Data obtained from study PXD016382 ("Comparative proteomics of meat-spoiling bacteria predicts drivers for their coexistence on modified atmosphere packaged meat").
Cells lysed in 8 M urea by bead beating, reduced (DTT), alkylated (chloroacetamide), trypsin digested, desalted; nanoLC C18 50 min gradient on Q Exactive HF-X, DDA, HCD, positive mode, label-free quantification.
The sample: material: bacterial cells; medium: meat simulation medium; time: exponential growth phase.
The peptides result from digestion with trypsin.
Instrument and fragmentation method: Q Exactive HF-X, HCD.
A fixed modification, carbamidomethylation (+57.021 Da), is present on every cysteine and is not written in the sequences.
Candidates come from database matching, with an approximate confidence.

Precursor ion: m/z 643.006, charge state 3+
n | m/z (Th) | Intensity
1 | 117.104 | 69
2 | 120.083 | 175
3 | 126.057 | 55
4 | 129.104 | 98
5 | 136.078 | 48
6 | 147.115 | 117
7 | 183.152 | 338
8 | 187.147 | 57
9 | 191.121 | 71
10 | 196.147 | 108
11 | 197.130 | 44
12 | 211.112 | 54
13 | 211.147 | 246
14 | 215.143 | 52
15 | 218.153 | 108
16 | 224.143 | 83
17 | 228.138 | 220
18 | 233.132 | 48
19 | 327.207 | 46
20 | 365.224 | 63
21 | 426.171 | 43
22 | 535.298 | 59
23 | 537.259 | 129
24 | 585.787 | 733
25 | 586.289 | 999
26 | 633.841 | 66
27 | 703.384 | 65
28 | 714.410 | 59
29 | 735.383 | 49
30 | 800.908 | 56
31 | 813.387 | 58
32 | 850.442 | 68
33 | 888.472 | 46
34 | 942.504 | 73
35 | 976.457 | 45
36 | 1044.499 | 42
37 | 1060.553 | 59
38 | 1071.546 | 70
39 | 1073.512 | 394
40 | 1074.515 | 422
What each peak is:
y1-H2O 129.104
y1 147.115
b2-NH3 211.112
b2 228.138
b3 327.207
y14-CH4SO^2 703.384
y14^2 735.383
y15^2 800.908
y16^2 850.442
y9 1044.499
Interpretation: VQVMGGVVLHEGNIAEM[Oxidation]K
Estimated confidence: tentative